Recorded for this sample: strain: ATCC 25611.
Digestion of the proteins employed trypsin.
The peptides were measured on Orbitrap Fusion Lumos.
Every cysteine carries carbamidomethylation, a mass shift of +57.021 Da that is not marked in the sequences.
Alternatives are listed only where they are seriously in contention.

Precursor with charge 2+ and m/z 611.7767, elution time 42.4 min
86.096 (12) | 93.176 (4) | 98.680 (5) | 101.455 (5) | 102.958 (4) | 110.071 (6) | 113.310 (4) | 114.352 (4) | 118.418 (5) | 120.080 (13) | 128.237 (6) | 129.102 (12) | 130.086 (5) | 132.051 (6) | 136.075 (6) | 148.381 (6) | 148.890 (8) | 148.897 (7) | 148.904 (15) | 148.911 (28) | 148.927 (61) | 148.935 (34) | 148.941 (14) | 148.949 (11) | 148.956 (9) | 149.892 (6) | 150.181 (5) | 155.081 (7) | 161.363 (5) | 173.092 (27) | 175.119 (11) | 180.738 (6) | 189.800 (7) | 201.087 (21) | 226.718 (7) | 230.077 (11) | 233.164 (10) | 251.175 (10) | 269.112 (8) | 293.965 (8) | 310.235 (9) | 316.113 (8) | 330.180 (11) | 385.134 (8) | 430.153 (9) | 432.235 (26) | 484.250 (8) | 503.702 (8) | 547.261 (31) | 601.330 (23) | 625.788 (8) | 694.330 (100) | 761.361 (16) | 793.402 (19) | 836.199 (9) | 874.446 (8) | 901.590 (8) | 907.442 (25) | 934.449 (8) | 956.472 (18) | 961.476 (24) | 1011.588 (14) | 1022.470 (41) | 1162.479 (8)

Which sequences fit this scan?
AEDNVFDAWR - 99%

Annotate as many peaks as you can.
175.119	y1
432.235	y3
547.261	y4
694.330	y5
793.402	y6
907.442	y7
1022.470	y8
201.087	b2
316.113	b3
430.153	b4
173.092	a2
120.080	F immonium
Likely also present: IFSLCPSLER, 2+, precursor 611.32. Ions: y5 601.330, y6 761.361, y7 874.446, y8 961.476